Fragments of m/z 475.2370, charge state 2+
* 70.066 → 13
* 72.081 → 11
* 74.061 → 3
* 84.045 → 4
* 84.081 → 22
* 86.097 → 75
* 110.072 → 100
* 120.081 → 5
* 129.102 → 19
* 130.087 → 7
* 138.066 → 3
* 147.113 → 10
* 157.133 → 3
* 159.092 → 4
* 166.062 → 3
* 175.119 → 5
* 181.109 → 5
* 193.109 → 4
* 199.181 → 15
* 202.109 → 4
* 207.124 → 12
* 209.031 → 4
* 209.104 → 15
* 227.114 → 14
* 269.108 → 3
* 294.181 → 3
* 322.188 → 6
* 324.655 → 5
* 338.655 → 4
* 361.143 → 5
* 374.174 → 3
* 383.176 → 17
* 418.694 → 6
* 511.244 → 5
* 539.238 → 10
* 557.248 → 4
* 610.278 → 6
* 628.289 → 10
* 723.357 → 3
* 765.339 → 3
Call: IAHAC[+57.0215]GLHA (0.99)
Calculated monoisotopic mass: 948.4600 Da | Share of listed intensity explained: 58% | Backbone bonds with an ion: 6 of 8 | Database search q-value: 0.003 | Specificity: one end was not made by the enzyme | Order not fixed by the main ion series: C5-G6, H8-A9
Assigned peaks: 227.114 [y2 +HA], 557.248 [y5 +C[+57.0215]GL], 628.289 [y6 +A], 765.339 [y7 +H], 383.176 [y7++], 418.694 [y8++ +A], 322.188 [b3 +IAH], 610.278 [b6 +AC[+57.0215]G], 723.357 [b7 +L], 209.104 [y2-H2O], 157.133 [a2], 86.097 [immonium L/I], 110.072 [immonium H]

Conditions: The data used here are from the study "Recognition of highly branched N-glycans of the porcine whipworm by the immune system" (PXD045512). Species sampled: Trichuris suis. The study characterises N-glycans of the porcine whipworm Trichuris suis and tests their recognition by lectins, C-reactive protein and infected pig sera using a natural glycan microarray. The deposited LC-MS/MS run is a proteomic identification of a selected SDS-PAGE gel band from worm material. The protein sample was treated with trypsin for digestion. The peptides were measured on Q Exactive.